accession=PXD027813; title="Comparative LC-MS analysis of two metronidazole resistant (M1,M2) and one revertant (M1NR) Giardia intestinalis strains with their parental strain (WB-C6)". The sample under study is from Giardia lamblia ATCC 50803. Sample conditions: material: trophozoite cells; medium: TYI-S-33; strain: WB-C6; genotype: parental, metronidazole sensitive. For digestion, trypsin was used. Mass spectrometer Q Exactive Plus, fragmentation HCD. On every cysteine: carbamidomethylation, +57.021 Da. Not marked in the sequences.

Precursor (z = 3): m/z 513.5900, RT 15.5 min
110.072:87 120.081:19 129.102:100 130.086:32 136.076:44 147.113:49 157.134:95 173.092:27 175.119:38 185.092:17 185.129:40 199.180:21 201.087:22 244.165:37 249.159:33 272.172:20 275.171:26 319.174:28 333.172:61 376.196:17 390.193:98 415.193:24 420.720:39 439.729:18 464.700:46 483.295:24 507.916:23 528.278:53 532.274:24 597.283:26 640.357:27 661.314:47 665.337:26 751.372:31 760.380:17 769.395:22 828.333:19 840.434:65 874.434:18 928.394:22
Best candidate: REELHNVEADQAK
ID confidence: high, 99%
Elemental formula: C63H103N21O24; Calculated mass: 1537.7485 Da; Precursor error: -0.2 ppm; Bonds covered: 8 of 12; From protein: Kinesin-2b (kin-2b, A8BB91); Location: 567-579; Taxon: Giardia intestinalis
Fragment assignments:
110.072 87 H immonium
120.081 19 n/a
129.102 100 y(1)-18
130.086 32 y(1)-17
136.076 44 n/a
147.113 49 y(1)
157.134 95 n/a
173.092 27 internal EA-28
175.119 38 n/a
185.092 17 n/a
185.129 40 n/a
199.180 21 n/a
201.087 22 internal EA
244.165 37 n/a
249.159 33 n/a
272.172 20 n/a
275.171 26 n/a
319.174 28 n/a
333.172 61 b(5)(2+)
376.196 17 n/a
390.193 98 b(6)(2+)
415.193 24 b(3)
420.720 39 n/a
439.729 18 b(7)(2+)
464.700 46 n/a
483.295 24 n/a
507.916 23 parent-17(3+)
528.278 53 b(4)
532.274 24 y(5)
597.283 26 b(10)(2+)
640.357 27 n/a
661.314 47 y(6)
665.337 26 b(5)
751.372 31 n/a
760.380 17 y(7)
769.395 22 n/a
828.333 19 n/a
840.434 65 n/a
874.434 18 y(8)
928.394 22 n/a